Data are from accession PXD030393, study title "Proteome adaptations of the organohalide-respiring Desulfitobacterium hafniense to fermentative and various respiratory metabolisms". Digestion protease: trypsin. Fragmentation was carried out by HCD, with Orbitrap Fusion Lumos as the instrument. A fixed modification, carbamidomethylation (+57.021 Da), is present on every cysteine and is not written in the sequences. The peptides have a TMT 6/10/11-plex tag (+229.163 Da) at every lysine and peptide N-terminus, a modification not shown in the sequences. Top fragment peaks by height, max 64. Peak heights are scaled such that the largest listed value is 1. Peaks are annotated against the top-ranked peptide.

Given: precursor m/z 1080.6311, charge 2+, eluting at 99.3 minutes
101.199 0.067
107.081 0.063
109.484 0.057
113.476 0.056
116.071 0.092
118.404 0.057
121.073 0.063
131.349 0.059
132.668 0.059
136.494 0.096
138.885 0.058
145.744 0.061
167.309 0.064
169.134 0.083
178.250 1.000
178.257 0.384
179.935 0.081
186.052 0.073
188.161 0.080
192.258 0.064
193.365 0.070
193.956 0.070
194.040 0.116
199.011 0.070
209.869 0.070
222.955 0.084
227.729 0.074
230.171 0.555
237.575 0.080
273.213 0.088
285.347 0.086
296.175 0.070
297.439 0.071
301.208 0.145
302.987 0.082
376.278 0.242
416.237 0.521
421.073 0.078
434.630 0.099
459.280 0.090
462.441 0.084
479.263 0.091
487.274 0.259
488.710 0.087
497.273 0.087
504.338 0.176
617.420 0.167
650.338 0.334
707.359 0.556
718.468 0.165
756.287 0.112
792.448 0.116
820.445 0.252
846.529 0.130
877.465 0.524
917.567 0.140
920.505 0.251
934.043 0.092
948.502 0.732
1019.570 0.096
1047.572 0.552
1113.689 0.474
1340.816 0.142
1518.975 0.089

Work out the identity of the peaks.
376.278 -> y1; 504.338 -> y2; 617.420 -> y3; 718.468 -> y4; 846.529 -> y5; 917.567 -> y6; 1113.689 -> y8; 1340.816 -> y11; 301.208 -> b1; 416.237 -> b2; 487.274 -> b3; 650.338 -> b4; 707.359 -> b5; 820.445 -> b6; 877.465 -> b7; 948.502 -> b8; 1047.572 -> b9; 273.213 -> a1; 459.280 -> a3; 792.448 -> a6; 920.505 -> a8; 497.273 -> internal-PVAQT; 230.171 -> whole tag

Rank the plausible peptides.
ADAYGLGAVPVAQTLQK (0.99)

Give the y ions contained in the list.
y1, y2, y3, y4, y5, y6, y8 and y11.

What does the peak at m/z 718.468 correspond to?
Peak m/z 718.468 -> y4: the last 4 residues (TLQK), charge 1+.

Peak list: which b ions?
b1, b2, b3, b4, b5, b6, b7, b8 and b9.

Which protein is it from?
Alanine racemase (Dhaf_4842, B8FZ85), residues 36 to 52.